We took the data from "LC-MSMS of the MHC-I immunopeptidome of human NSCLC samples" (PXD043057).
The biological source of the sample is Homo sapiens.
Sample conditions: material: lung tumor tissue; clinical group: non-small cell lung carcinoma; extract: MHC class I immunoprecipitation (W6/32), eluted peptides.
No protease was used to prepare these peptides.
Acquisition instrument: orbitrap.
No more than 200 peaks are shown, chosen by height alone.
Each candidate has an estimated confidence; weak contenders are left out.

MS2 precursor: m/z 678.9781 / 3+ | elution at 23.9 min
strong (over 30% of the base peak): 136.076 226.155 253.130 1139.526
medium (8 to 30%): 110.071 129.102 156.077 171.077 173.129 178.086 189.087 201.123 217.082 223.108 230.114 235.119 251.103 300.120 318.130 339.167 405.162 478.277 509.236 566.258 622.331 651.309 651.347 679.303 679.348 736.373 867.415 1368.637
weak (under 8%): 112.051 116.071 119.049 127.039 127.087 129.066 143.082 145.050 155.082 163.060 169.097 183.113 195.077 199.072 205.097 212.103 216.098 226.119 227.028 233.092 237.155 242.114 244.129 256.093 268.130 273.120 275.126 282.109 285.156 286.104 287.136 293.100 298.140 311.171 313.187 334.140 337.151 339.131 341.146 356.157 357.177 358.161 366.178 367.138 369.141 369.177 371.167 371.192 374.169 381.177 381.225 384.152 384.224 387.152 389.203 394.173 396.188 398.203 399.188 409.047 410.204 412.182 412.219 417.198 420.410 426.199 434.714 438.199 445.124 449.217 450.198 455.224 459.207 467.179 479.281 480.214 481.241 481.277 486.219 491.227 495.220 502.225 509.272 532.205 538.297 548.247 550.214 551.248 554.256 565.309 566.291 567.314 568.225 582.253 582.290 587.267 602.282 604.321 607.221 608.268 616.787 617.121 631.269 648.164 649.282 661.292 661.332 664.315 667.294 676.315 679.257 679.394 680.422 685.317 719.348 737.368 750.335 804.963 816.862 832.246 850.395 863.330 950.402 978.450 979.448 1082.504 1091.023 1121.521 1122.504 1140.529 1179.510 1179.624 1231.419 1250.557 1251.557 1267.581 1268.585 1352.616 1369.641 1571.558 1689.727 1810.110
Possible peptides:
* YSTDTVTQGSQMNGSPKPH - 99%
Mass error: +0.6 ppm; Explained intensity: 61%; Backbone bonds with an ion: 15 of 18; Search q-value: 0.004; Protein: Sphingosine-1-phosphate lyase 1 (SGPL1, O95470); Protein positions: 550-568; Observed mass: 2033.912 Da; Residues whose order the peaks leave open: Y1-S2, T3-D4, S10-Q11
Identified fragments: 110.071 [Imm-H], 136.076 [Imm-Y], 156.077 [y1], 171.077 [internal ST-18], 173.129 [internal TV-28], 183.113 [internal TV-18], 189.087 [internal ST], 199.072 [internal TD-18], 201.123 [internal TV], 212.103 [internal TQ-18], 216.098 [internal SQ], 217.082 [internal TD], 223.108 [a2], 226.155 [internal PK], 230.114 [internal TQ], 233.092 [b2-18], 235.119 [y2-18], 242.114 [internal GSP], 251.103 [b2], 253.130 [y2], 273.120 [internal QGS], 287.136 [internal TQG], 300.120 [internal TDT-18], 313.187 [internal SPK], 318.130 [internal TDT], 334.140 [b3-18], 356.157 [internal NGSP], 374.169 [internal TQGS], 381.225 [y3], 405.162 [internal STDT], 417.198 [internal TDTV], 467.179 [b4], 478.277 [y4], 479.281 [y4 iso1], 550.214 [b5-18], 565.309 [y5], 568.225 [b5], 604.321 [y6-18], 622.331 [y6], 649.282 [b6-18], 667.294 [b6], 719.348 [y7-17], 736.373 [y7], 750.335 [b7-18], 850.395 [y8-17], 867.415 [y8], 978.450 [y9-17], 979.448 [y9-17 iso1], 1082.504 [y10], 1121.521 [y11-18], 1122.504 [y11-17], 1139.526 [y11], 1140.529 [y11 iso1], 1250.557 [y12-17], 1251.557 [y12-17 iso1], 1267.581 [y12], 1268.585 [y12 iso1], 1368.637 [y13], 1369.641 [y13 iso1]